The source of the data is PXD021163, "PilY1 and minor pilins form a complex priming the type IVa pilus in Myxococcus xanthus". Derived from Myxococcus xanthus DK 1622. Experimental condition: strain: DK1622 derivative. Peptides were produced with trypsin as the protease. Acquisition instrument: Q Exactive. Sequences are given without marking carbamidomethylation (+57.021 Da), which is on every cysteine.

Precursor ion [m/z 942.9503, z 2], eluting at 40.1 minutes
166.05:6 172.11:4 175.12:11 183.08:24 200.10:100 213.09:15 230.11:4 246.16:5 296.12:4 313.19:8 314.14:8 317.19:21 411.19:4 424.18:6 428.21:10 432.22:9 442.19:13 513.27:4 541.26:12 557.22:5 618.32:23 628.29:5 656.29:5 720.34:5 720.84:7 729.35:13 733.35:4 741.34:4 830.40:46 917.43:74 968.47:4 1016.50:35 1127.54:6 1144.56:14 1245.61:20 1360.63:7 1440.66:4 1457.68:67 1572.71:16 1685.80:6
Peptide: AQIDPDTQVSPDSVDAAR, probability 0.99
Modifications: none
Elemental formula: C77H125N23O32
Mass error: -0.0 ppm
Bond coverage: 15 of 17
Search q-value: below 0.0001
Protein: Histone deacetylase family protein (MXAN_5908, Q1CZX8)
Position in protein: 82-99
Species: Myxococcus xanthus
Observed mass: 1883.886 Da
Residues the ladder does not order: A1-Q2, S13-V14
Identified fragments: 172.11 [a2] | 175.12 [y1] | 183.08 [b2-NH3] | 200.10 [b2] | 213.09 [internal-DP] | 230.11 [internal-TQ] | 246.16 [y2] | 296.12 [internal-PDT-H2O] | 313.19 [b3] | 314.14 [internal-PDT] | 317.19 [y3] | 411.19 [b4-NH3] | 428.21 [b4] | 432.22 [y4] | 442.19 [internal-PDTQ] | 541.26 [internal-PDTQV] | 618.32 [y6] | 628.29 [internal-PDTQVS] | 720.34 [y14-H2O++] | 720.84 [y14-NH3++] | 729.35 [y14++] | 733.35 [y7] | 741.34 [b7] | 830.40 [y8] | 917.43 [y9] | 968.47 [b9] | 1016.50 [y10] | 1127.54 [y11-NH3] | 1144.56 [y11] | 1245.61 [y12] | 1360.63 [y13] | 1440.66 [y14-NH3] | 1457.68 [y14] | 1572.71 [y15] | 1685.80 [y16]